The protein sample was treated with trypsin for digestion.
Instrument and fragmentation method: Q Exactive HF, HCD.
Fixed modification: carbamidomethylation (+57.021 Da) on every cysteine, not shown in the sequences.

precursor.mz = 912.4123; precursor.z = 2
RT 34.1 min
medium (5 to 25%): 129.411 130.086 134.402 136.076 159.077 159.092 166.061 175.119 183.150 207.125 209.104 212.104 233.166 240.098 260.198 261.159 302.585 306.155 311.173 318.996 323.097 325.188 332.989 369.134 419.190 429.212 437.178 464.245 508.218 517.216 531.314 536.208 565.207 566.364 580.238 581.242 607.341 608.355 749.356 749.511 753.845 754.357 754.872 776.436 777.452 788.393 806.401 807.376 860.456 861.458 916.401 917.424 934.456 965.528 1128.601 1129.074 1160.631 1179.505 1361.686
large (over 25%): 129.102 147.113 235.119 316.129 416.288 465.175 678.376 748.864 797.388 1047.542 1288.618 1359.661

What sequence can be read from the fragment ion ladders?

Precursor m/z 912.4123, charge 2+, neutral mass 1822.810 Da.

y ladder, starting at 19.018 for water plus a proton, read from the C-terminus:
y1 147.113: +128.095 = K
y2 260.198: +113.085 = L/I
y ion 416.288: +156.090 = maybe R, or G + V; order not shown
y ion 531.314: +115.026 = D
y ion 678.376: +147.062 = F
y ion 777.452: +99.076 = V
y ion 965.528: +188.076 = maybe G + M, or S + T; order not shown
y ion 1128.601: +163.073 = Y
y ion 1288.618: +160.017 = C(+57.02)
y ion 1359.661: +71.043 = A
Last y ion to MH+: 464.16 = an unread stretch

Series: b; read from: N-terminus; start: a proton (1.007):
b ion 465.175: +464.168 = an unread stretch
b ion 536.208: +71.033 = A

Combined: [464.168 Da]ACY[188.076 Da]VFD[156.090 Da]LK. These steps give only the mass of each gap. Any L could be I.

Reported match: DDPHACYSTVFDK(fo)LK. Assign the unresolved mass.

DDPH weighs 464.166, for the gap of 464.168.
ST weighs 188.080, for the gap of 188.076.
K(fo) weighs 156.090, for the gap of 156.090.
Calculated mass 1822.820 Da; observed 1822.810 Da.

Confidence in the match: fairly high, 90%
Peak assignments:
y1-H2O: 129.10
y1-NH3: 130.09
immonium Y: 136.08
y1: 147.11
y2: 260.20
int. PHA: 306.16
int. HAC: 369.13
y3: 416.29
int. FDK(fo): 419.19
a4: 437.18
b4: 465.18
a5: 508.22
y4: 531.31
b5: 536.21
y5: 678.38
y12^2: 748.86
y6: 777.45
y13-H2O^2: 788.39
y13^2: 797.39
y7-NH3: 861.46
y8: 965.53
y9: 1128.60
y10: 1288.62
y11: 1359.66